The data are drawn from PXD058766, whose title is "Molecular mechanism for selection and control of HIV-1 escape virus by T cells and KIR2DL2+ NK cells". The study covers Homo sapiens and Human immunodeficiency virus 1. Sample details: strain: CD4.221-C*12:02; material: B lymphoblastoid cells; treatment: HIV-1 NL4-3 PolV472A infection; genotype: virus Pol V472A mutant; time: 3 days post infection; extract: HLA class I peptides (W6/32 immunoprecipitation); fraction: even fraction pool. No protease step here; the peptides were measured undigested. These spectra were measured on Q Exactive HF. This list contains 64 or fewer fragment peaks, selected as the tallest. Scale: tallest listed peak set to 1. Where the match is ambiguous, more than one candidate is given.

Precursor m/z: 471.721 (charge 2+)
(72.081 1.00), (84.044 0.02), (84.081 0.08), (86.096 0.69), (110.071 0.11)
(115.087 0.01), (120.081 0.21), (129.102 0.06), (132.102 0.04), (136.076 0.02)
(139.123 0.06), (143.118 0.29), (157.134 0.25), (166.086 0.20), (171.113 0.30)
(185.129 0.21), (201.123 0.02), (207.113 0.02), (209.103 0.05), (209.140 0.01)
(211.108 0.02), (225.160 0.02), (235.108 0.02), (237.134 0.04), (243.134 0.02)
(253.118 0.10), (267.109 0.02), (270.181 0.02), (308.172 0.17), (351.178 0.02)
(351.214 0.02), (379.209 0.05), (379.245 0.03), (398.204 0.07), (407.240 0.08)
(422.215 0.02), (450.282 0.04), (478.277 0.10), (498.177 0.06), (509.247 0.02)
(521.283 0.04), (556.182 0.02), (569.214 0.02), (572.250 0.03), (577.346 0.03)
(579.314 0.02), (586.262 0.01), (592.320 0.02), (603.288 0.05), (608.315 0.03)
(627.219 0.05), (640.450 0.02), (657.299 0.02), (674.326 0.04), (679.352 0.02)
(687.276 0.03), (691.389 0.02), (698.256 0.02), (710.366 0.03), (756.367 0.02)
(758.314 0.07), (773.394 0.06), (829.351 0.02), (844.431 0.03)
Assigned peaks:
132.102	y1
398.204	y3
572.250	y5
687.276	y6
758.314	y7
829.351	y8
185.129	b2
243.134	y2-H2O
157.134	a2
84.044	Imm-E-H2O
86.096	Imm-L/I
110.071	Imm-H
First choice: LAADCAHEL 0.99
Monoisotopic mass: 941.4277 Da
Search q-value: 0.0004
From protein: Dehydrogenase/reductase SDR family member 1 (DHRS1, Q96LJ7)
Residues: 173-181
Protein's organism: Homo sapiens
Precursor neutral mass: 941.427 Da
Likely also present: VAVAHVNSF (2+), giving y1 166.086, b2 171.113, y2 253.118, b3 270.181, b5 478.277, b6 577.346, y5 603.288, y6 674.326, b7 691.389, y7 773.394, y8 844.431